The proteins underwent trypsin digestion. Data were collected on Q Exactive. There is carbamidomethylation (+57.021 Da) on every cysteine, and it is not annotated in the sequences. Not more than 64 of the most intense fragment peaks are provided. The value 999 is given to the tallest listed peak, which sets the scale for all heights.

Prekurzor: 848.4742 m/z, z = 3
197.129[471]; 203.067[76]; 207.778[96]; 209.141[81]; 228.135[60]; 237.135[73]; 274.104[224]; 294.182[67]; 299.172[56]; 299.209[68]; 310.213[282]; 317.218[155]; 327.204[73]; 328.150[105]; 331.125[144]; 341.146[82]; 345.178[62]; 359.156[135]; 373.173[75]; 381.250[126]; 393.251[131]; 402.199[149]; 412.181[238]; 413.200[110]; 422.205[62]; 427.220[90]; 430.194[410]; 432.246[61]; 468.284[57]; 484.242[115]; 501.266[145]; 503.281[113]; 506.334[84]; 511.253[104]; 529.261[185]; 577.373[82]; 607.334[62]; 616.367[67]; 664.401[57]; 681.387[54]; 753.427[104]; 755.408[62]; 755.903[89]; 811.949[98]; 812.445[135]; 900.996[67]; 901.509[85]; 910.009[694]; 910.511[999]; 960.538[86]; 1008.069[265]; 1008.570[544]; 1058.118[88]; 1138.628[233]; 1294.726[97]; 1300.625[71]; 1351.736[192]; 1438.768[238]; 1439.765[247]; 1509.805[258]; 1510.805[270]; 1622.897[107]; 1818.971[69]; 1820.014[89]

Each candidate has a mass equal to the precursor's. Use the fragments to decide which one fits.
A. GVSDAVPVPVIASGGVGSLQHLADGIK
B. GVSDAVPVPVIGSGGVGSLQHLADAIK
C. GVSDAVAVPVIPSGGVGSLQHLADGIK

Option A: GVSDAVPVPVIASGGVGSLQHLADGIK. Matched b and y ion counts: 17 for A, 11 for B and 14 for C.

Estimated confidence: probable
Matched peaks: internal VP = 197.13, internal SD = 203.07, internal SDA = 274.10, internal PVP = 294.18, y3-H2O+ = 299.21, internal PVI = 310.21, y3+ = 317.22, b4-H2O+ = 341.15, b4+ = 359.16, internal VSDA = 373.17, internal PVIA = 381.25, internal VPVP = 393.25, a5+ = 402.20, b5-H2O+ = 412.18, b5+ = 430.19, y4+ = 432.25, internal PVIAS = 468.28, a6+ = 501.27, y5+ = 503.28, internal PVPVI = 506.33, b6-H2O+ = 511.25, b6+ = 529.26, internal PVPVIA = 577.37, y6+ = 616.37, y7+ = 753.43, y16++ = 755.41, y17++ = 811.95, y17++ iso1 = 812.45, y19-H2O++ = 901.00, y19++ = 910.01, y19++ iso1 = 910.51, y21++ = 1008.07, y21++ iso1 = 1008.57, y11+ = 1138.63, y14+ = 1351.74, y15+ = 1438.77, y15+ iso1 = 1439.77, y16+ = 1509.81, y16+ iso1 = 1510.81, y17+ = 1622.90